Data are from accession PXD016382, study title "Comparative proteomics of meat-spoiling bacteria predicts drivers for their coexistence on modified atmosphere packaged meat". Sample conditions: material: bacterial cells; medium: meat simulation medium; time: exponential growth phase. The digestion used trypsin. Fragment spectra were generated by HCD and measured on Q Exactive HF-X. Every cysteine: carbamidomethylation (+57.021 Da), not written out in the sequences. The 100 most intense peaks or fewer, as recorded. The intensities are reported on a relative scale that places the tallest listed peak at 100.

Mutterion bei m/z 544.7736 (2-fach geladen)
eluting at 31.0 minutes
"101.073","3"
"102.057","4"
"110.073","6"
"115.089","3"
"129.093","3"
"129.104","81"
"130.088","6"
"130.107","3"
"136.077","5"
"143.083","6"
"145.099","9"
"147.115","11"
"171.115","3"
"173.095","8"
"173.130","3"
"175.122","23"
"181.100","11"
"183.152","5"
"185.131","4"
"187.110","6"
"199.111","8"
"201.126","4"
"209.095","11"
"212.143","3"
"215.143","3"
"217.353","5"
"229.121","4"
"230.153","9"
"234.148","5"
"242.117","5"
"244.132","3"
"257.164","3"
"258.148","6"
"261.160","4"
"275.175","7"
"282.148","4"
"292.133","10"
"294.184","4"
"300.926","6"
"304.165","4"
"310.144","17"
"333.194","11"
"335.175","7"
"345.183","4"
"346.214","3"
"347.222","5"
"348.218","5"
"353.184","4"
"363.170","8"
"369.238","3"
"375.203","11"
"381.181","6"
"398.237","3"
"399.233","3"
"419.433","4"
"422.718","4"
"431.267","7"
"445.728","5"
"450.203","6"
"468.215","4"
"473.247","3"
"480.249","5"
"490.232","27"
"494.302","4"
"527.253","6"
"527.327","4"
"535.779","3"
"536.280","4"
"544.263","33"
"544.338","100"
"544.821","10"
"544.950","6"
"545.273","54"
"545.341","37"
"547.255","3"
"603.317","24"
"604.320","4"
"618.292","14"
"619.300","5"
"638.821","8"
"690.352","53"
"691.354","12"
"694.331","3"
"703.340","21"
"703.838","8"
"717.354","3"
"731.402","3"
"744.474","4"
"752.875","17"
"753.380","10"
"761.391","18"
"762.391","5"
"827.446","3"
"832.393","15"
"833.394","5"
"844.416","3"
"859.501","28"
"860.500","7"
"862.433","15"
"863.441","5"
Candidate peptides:
1. EPTASLDAER (firm)
PTMs: none | Formula: C44H73N13O19 | Precursor error: +16.6 ppm | Explained intensity: 25% | Bonds covered: 9 of 9 | Source protein: ABC transporter ATP-binding protein (BTBSAS_10224, A0A1D2KCC4) | Observed mass: 1087.533 Da | Cleavage: one end was not made by the enzyme | Order taken from the database: none
Interpreted peaks: 102.057 = a1, 175.122 = y1, 199.111 = a2, 209.095 = b2-H2O, 304.165 = y2, 310.144 = b3-H2O, 375.203 = y3, 381.181 = b4-H2O, 422.718 = y8-H2O^2, 468.215 = b5-H2O, 480.249 = y9^2, 490.232 = y4, 603.317 = y5, 604.320 = y5 iso1, 690.352 = y6, 691.354 = y6 iso1, 761.391 = y7, 762.391 = y7 iso1, 862.433 = y8, 863.441 = y8 iso1